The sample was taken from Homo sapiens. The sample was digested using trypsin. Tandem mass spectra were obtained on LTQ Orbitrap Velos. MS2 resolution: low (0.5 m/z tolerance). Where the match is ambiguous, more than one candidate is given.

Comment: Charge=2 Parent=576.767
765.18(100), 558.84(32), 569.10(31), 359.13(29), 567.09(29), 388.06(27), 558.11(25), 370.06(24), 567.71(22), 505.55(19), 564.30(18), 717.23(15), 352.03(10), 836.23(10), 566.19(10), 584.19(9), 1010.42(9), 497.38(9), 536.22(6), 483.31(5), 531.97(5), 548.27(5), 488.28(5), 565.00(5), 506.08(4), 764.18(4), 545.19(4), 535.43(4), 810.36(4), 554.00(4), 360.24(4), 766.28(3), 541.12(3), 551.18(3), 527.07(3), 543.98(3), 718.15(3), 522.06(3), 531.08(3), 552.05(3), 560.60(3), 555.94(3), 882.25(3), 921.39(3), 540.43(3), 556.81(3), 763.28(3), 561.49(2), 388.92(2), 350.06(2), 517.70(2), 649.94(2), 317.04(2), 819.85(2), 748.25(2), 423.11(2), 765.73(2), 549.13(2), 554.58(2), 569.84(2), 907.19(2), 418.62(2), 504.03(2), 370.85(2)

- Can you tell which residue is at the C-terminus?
  Histidine [H].

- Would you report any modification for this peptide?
  Nope.

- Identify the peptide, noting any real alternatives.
  GTSAAPVPSDNH - very high, 99%

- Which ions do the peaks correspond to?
  569.10 = y5, 765.18 = y7 +PV, 836.23 = y8 +A, 317.04 = b4, 388.06 = b5 +A, 584.19 = b7 +PV, 551.18 = y5-H2O, 748.25 = y7-NH3, 370.06 = b5-H2O, 566.19 = b7-H2O, 567.71 = prec-H2O++, 388.92 = b5 isotope

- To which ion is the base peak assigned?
  That's y7 at m/z 765.18, in other words the last 7 residues (PVPSDNH), charge 1+.

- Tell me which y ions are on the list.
  y5, y7 and y8.

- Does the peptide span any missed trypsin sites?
  None were missed.